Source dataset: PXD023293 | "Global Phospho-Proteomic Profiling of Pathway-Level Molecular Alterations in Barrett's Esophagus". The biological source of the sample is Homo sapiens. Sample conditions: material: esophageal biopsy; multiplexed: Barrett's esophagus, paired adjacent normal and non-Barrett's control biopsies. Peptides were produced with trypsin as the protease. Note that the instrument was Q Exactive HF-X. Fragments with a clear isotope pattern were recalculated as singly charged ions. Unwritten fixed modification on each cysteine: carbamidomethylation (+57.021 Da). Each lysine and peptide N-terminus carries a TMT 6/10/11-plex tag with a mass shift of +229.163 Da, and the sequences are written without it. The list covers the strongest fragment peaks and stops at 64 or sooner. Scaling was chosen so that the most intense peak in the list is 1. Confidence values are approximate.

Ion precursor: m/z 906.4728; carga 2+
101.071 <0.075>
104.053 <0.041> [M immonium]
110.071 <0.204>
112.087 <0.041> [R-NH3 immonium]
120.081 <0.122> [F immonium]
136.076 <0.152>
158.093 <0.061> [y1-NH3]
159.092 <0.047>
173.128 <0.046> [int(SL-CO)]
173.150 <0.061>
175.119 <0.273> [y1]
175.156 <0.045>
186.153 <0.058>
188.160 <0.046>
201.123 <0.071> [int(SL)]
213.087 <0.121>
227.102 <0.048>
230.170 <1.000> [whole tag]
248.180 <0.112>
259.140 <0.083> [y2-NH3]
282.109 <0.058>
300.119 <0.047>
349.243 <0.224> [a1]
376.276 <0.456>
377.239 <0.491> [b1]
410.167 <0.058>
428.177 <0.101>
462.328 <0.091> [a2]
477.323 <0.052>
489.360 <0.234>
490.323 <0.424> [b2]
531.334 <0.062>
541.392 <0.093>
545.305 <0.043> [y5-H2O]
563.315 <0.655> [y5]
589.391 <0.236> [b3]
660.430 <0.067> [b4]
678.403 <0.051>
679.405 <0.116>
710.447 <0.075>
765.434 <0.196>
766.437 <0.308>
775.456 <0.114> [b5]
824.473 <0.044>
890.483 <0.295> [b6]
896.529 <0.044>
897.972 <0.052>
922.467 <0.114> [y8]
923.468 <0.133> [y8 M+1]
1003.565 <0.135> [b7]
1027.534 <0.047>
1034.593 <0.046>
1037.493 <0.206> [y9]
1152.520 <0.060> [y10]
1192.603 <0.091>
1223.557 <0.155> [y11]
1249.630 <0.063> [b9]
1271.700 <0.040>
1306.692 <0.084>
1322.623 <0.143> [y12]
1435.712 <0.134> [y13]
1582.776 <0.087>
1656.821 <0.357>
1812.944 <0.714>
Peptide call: FLVADDIMDSSLTR - confident, 99%
Chemical formula: C76[13C]4H131N18[15N]O26S
Backbone bonds with an ion: 9 of 13
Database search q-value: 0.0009
Source protein: Farnesyl pyrophosphate synthase (FDPS, P14324)
Location: 165-178
Organism: Homo sapiens
Measured neutral mass: 1810.931 Da
Residues whose order the peaks leave open: M8-D9, S10-T13